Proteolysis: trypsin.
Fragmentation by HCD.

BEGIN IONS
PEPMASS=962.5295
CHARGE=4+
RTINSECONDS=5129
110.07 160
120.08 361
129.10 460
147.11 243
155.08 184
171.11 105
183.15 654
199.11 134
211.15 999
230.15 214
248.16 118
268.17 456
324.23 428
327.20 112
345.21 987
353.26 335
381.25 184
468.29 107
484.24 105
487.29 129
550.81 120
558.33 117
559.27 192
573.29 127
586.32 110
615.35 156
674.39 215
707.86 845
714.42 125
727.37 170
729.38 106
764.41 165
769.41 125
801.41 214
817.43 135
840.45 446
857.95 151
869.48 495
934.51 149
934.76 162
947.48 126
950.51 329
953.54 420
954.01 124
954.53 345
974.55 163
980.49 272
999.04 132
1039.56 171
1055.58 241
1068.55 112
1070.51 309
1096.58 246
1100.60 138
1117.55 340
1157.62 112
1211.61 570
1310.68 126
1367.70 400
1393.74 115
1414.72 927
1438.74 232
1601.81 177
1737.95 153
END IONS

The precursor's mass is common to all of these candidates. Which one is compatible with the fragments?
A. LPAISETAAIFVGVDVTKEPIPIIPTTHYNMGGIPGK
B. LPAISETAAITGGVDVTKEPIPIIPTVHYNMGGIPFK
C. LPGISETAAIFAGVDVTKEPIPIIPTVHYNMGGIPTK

C, namely LPGISETAAIFAGVDVTKEPIPIIPTVHYNMGGIPTK. Matches (b and y ions) = 2 for A, 2 for B and 24 for C.

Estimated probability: 0.99
Identified fragments: y1 at 147.11 | y2 at 248.16 | y3 at 345.21 | y8 at 817.43 | y9 at 980.49 | y10 at 1117.55 | y10++ at 559.27 | y13 at 1414.72 | y13++ at 707.86 | y14++ at 764.41 | y16 at 1737.95 | y16++ at 869.48 | y18++ at 974.55 | b2 at 211.15 | b3 at 268.17 | b4 at 381.25 | b5 at 468.29 | b8 at 769.41 | b9 at 840.45 | b10 at 953.54 | b11 at 1100.60 | b19++ at 950.51 | b20++ at 999.04 | b21++ at 1055.58 | y1-H2O at 129.10 | y2-H2O at 230.15 | y3-H2O at 327.20 | a2 at 183.15 | a4 at 353.26 | internal PG at 155.08 | internal GI at 171.11 | internal PT at 199.11 | internal IPI at 324.23 | internal PGISE at 484.24 | imm H at 110.07 | imm F at 120.08